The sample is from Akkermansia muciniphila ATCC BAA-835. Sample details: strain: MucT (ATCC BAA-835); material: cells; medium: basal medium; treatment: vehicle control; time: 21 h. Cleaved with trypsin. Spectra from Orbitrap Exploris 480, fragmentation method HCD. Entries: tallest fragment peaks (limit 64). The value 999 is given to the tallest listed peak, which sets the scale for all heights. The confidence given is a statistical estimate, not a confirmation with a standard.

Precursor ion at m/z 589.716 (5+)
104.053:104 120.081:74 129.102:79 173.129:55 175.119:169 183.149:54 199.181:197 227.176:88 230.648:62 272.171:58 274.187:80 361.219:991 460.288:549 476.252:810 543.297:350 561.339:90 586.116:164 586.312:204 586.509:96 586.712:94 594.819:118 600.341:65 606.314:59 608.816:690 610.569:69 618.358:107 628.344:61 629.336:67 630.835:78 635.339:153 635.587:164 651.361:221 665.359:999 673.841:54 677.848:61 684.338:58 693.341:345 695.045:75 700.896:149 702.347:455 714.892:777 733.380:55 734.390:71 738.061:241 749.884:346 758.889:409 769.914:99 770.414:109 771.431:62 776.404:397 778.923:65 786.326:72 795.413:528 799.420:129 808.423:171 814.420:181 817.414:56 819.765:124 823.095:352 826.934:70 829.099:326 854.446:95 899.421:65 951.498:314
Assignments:
| m/z | ion |
|---|---|
| 665.359 | b11++ |
| 361.219 | y3 |
| 714.892 | b12++ |
| 608.816 | b10++ |
| 460.288 | y4 |
| 795.413 | b21+++ |
| 702.347 | y13++ |
| 758.889 | y14++ |
| 776.404 | b20+++ |
| 543.297 | b9++ |
| 749.884 | y14-H2O++ |
| 693.341 | y13-H2O++ |
| 829.099 | b22+++ |
| 738.061 | b19+++ |
| 586.312 | prec-NH3^5 |
| 808.423 | y15++ |
| 175.119 | y1 |
| 586.116 | prec-H2O^5 |
| 799.420 | y15-H2O++ |
| 618.358 | y6 |
| 104.053 | immonium M |
| 586.509 | prec-NH3^5 13C |
| 586.712 | prec-NH3^5 13C2 |
| 561.339 | y5 |
| 274.187 | y2 |
| 695.045 | b18+++ |
| 600.341 | y6-H2O |
| 230.648 | y4++ |
| 771.431 | b13++ |
| 733.380 | y7 |
| 673.841 | y12++ |
Top candidate: NARLDRVPYMLVLGQREAEDGTVSVR - very strong
Modified residues: none
Backbone bonds with an ion: 14 of 25
Protein's organism: Akkermansia muciniphila
Neutral mass: 2943.544 Da